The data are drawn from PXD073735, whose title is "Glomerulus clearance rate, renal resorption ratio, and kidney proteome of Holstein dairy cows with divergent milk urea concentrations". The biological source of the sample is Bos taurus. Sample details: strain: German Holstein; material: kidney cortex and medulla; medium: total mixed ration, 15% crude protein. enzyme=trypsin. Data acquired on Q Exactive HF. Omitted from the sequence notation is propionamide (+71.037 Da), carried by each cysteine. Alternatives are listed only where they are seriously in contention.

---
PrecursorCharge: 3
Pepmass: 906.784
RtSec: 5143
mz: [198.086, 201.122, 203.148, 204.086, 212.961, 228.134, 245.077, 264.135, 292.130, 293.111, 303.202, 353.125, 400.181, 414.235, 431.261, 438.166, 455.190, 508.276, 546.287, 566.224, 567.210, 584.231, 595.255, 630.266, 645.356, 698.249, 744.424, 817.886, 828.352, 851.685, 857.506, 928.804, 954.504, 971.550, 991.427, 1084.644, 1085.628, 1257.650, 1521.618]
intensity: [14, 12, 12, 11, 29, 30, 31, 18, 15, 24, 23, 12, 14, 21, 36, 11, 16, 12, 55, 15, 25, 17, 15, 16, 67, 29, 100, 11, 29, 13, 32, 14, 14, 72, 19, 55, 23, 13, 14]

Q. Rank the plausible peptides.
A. QYYEMLYNTADELLNLVVDQGVK
Assignment confidence: very high

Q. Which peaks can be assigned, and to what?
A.
ion	m/z
y3	303.202
y4	431.261
y5	546.287
y6	645.356
y7	744.424
y8	857.506
y9	971.550
y10	1084.644
b2	292.130
b3	455.190
b4	584.231
b6	828.352
b7	991.427
b12	1521.618
y4-NH3	414.235
b3-NH3	438.166
b4-H2O	566.224
b4-NH3	567.210
b5-NH3	698.249
a2	264.135
internal-LN	228.134
internal-DE	245.077
internal-YE	293.111
internal-VDQG	400.181

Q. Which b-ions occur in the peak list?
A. b2, b3, b4, b6, b7 and b12.

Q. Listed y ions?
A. y3, y4, y5, y6, y7, y8, y9 and y10.

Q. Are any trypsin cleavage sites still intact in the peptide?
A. No missed cleavages.

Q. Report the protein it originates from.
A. Exocyst complex component Sec8 (EXOC4, A6QLD1), residues 898 to 920.